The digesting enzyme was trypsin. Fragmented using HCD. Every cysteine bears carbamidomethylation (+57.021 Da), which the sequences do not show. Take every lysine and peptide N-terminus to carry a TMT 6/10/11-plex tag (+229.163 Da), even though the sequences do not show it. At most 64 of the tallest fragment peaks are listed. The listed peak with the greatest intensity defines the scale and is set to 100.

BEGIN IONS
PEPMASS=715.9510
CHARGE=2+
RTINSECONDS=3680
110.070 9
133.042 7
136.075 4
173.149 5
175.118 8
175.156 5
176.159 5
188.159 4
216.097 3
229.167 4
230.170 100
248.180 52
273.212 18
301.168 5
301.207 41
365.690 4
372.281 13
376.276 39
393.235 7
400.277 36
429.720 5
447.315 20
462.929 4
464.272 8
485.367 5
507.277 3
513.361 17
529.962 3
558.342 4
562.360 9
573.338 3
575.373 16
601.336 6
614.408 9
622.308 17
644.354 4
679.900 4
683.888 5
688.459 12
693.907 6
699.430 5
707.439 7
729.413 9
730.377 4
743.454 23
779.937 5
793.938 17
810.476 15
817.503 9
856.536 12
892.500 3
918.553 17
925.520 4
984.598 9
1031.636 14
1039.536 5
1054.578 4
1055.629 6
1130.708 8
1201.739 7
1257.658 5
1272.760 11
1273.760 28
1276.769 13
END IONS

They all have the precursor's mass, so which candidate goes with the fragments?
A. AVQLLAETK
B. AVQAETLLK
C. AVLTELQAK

(C)

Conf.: secure
Matched peaks: 376.276 y1 +K, 447.315 y2 +A, 575.373 y3 +Q, 688.459 y4 +L, 817.503 y5 +E, 918.553 y6 +T, 1031.636 y7 +L, 1130.708 y8 +V, 301.207 b1 +A, 400.277 b2 +V, 513.361 b3 +L, 614.408 b4 +T, 743.454 b5 +E, 856.536 b6 +L, 984.598 b7 +Q, 1055.629 b8 +A, 558.342 y3-17, 273.212 a1, 372.281 a2, 485.367 a3, 707.439 prec-17^2, 230.170 whole tag